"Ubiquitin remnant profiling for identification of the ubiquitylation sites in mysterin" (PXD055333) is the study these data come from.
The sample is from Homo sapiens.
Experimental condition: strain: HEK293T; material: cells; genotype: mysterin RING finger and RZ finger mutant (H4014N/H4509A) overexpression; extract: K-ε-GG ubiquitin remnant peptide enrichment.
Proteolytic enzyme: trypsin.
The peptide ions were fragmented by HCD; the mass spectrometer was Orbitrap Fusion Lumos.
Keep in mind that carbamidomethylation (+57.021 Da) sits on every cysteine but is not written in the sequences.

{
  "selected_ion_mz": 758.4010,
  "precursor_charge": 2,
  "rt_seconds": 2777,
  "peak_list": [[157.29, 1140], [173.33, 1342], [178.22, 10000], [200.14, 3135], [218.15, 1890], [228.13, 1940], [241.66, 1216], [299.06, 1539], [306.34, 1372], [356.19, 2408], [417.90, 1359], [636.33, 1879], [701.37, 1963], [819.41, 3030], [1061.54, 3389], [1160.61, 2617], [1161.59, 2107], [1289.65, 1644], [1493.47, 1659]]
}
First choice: NLQVK[GG]CAQIEAK (confidence 99%)
Molecular formula: C63H110N20O21S
Calculated mass: 1514.7875 Da
Error: -0.0 ppm
Explained intensity: 49%
Cleavages seen: 6 of 11
Protein: Nucleosome assembly protein 1-like 1 (NAP1L1, P55209)
Species: Homo sapiens
Observed mass: 1514.787 Da
Order taken from the database: C6-E10, A11-K12
Peak annotations: a(2) at 200.14, y(2) at 218.15, b(2) at 228.13, b(3) at 356.19, y(10)-NH3^2 at 636.33, y(11)^2 at 701.37, y(7) at 819.41, y(8) at 1061.54, y(9) at 1160.61